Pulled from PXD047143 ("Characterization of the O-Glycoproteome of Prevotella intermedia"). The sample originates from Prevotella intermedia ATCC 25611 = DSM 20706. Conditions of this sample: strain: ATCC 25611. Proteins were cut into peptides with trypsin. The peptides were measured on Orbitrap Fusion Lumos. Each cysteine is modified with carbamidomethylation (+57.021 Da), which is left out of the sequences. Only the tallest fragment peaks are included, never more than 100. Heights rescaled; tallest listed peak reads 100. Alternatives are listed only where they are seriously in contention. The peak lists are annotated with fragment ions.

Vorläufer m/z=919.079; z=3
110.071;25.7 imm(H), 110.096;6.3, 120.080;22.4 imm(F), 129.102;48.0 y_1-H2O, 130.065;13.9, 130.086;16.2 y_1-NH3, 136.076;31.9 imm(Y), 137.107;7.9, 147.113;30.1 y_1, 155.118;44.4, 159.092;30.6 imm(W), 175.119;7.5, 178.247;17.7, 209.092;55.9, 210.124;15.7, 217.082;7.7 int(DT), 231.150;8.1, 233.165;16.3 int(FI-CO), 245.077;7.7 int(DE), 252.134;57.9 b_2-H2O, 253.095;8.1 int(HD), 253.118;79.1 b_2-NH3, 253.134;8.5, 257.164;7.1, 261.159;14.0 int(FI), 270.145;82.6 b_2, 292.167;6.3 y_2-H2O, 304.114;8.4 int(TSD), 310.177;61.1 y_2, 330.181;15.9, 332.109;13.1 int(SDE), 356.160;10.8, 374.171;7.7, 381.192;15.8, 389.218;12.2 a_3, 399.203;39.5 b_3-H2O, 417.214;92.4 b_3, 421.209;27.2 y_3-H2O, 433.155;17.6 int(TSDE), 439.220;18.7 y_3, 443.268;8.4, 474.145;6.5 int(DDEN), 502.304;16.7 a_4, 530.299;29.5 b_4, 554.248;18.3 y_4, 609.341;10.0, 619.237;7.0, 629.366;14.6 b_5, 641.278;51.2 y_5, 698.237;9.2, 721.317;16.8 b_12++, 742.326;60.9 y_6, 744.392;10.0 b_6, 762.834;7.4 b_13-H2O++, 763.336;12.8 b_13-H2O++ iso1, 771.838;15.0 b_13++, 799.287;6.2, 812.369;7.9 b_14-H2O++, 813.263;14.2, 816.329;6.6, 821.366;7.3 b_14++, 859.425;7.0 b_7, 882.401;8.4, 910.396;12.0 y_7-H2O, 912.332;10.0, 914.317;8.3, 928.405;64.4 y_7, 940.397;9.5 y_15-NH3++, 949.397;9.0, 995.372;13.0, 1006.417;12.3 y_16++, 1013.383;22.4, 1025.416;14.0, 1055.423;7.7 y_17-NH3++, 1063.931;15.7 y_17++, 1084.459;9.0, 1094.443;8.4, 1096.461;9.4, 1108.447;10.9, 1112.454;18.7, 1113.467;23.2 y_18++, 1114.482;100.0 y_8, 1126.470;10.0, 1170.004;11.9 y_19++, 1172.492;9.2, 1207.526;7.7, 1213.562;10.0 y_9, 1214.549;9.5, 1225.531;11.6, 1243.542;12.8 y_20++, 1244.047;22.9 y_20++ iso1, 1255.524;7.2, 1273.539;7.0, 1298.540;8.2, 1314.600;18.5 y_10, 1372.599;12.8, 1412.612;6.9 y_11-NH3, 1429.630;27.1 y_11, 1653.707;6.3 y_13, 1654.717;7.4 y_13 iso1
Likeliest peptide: [Delta:H(2)C(2)]-DKFIVDDENSHDTVWWTSDEYK
Probability correct: 0.85
Not ruled out: another sequence or form (prob. 0.15)
PTMs: an acetaldehyde adduct on the N-terminus
Matched intensity: 73%
Taxon: Prevotella intermedia
Observed mass: 2754.215 Da
Order not fixed by the main ion series: D1-K2, E8-N9, S10-H11